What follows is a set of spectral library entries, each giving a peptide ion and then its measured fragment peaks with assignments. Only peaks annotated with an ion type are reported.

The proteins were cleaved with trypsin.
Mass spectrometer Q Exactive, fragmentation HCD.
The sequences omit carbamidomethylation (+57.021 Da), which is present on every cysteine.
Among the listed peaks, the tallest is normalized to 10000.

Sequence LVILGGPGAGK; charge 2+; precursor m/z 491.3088
m/z: 70.066, int: 2170, ion: imm. P
m/z: 72.081, int: 4888, ion: imm. V
m/z: 84.081, int: 912, ion: imm. K-NH3
m/z: 86.097, int: 10000, ion: imm. L/I
m/z: 129.102, int: 1213, ion: y1-H2O
m/z: 130.086, int: 305, ion: y1-NH3
m/z: 143.118, int: 538, ion: internal-LG-CO
m/z: 147.113, int: 527, ion: y1
m/z: 171.112, int: 242, ion: internal-LG
m/z: 185.165, int: 5498, ion: a2
m/z: 186.124, int: 213, ion: y2-H2O
m/z: 199.180, int: 1439, ion: internal-IL-CO
m/z: 204.134, int: 528, ion: y2
m/z: 213.159, int: 5190, ion: b2
m/z: 227.175, int: 619, ion: internal-IL
m/z: 326.243, int: 1211, ion: b3
m/z: 429.245, int: 1000, ion: y5
m/z: 486.266, int: 796, ion: y6
m/z: 543.288, int: 3782, ion: y7
m/z: 656.372, int: 1864, ion: y8
m/z: 769.455, int: 1256, ion: y9
Confidence: 0.99